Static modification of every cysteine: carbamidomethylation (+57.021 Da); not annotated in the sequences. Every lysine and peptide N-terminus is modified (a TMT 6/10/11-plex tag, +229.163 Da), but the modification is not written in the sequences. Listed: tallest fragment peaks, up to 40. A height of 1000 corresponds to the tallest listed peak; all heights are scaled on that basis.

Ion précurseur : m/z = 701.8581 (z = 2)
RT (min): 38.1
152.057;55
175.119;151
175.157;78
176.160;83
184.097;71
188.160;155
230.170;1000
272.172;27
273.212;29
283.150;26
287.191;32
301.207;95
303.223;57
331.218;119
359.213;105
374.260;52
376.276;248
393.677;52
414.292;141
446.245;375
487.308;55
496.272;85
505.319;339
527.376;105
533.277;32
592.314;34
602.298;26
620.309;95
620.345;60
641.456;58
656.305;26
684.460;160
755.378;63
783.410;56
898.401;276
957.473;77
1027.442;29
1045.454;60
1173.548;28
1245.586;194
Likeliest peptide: TDSSYDEK (99%)
PTMs: only the fixed ones
Elemental formula: C54[13C]8H97N11[15N]2O23
Theoretical neutral mass: 1401.7029 Da
Error: -0.9 ppm
Share of listed intensity explained: 60%
Source protein: Glutathione S-transferase Mu 1 (Gstm1, P10649)
Protein positions: 24-31
Taxon: Mus musculus
Precursor neutral mass: 1401.702 Da
Cleavage: one end was not made by the enzyme
Stretches of unproven order: none
Ion assignments: 230.17 intact tag, 303.22 a1, 331.22 b1, 376.28 y1, 446.25 b2, 487.31 y2-H2O, 505.32 y2, 533.28 b3, 592.31 a4, 602.30 b4-H2O, 620.31 b4, 620.35 y3, 783.41 y4, 898.40 b6, 957.47 y6, 1027.44 b7

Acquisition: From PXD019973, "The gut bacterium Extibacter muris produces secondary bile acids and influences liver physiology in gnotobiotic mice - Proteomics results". Sample species: Mus musculus. Protein cleavage by trypsin. Instrument used: Q Exactive HF.